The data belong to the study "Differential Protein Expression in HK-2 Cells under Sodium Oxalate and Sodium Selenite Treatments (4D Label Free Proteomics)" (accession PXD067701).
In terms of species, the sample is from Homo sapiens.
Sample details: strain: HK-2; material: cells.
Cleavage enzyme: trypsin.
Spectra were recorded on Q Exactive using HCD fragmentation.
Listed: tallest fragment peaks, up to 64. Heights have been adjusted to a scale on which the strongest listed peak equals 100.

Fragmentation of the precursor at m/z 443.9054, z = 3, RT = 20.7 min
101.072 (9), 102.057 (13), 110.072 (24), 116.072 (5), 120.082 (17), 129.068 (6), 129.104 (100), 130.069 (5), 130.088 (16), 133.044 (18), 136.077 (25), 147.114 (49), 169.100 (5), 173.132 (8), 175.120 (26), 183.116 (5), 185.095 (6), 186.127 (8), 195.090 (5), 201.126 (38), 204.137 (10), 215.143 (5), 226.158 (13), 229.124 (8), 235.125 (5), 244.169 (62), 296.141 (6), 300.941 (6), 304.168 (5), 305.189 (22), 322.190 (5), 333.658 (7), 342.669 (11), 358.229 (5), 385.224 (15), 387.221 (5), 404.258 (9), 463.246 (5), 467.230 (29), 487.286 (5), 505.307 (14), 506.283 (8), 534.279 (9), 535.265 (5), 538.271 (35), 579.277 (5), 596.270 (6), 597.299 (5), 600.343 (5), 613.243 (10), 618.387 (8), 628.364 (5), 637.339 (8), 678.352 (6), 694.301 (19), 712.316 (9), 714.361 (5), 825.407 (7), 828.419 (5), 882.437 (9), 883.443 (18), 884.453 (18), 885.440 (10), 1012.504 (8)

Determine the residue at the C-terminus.
It is lysine (K).

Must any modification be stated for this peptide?
The answer is no.

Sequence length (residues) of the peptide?
Residues: 13.

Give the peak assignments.
147.114 [y1]; 204.137 [y2]; 305.189 [y3]; 404.258 [y4]; 505.307 [y5]; 618.387 [y6]; 613.243 [b6]; 712.316 [b7]; 825.407 [b8]; 129.104 [y1-H2O]; 130.088 [y1-NH3]; 186.127 [y2-H2O]; 387.221 [y4-NH3]; 487.286 [y5-H2O]; 694.301 [b7-H2O]; 467.230 [int. HETV]; 102.057 [imm E]; 110.072 [imm H]

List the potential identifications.
GGMHETVLTVTGK
Assignment confidence: 99%

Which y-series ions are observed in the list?
y1, y2, y3, y4, y5 and y6.